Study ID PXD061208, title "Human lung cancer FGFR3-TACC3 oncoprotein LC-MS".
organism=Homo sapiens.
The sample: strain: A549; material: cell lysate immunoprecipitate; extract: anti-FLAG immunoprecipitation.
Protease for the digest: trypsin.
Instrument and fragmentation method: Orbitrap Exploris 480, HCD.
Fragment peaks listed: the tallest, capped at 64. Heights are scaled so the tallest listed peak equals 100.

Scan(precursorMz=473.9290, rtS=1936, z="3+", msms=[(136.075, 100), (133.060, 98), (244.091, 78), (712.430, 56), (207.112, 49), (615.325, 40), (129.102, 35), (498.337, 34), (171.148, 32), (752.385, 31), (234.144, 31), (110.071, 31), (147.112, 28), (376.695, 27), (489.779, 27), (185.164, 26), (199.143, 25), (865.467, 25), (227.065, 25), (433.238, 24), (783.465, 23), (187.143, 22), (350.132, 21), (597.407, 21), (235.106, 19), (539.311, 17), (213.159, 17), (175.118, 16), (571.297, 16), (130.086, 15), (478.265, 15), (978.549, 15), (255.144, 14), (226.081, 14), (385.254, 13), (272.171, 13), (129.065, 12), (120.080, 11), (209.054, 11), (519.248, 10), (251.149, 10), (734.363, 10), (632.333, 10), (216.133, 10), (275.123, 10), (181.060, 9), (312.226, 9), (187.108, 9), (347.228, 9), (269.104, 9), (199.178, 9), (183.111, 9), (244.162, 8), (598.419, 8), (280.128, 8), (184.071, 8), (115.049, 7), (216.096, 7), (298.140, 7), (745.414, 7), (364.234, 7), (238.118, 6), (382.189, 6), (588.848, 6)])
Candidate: DQVVILHHMLSK
Estimated confidence: 99%
Modified residues: none | Formula: C63H106N18O17S | Bonds covered: 10 of 11 | Protein match: RNA cytidine acetyltransferase (NAT10, Q9H0A0) | Species: Homo sapiens | Measured neutral mass: 1418.765 Da
Fragment ions: 110.071: H immonium | 129.102: y1-H2O | 130.086: y1-NH3 | 147.112: y1 | 216.096: a2 | 216.133: y2-H2O | 226.081: b2-H2O | 227.065: b2-NH3 | 234.144: y2 | 244.091: b2 | 312.226: int. VVI | 347.228: y3 | 364.234: int. ILH | 376.695: y6++ | 382.189: int. HML | 433.238: y7++ | 478.265: y4 | 489.779: y8++ | 519.248: int. LHHM | 539.311: y9++ | 588.848: y10++ | 615.325: y5 | 752.385: y6 | 865.467: y7 | 978.549: y8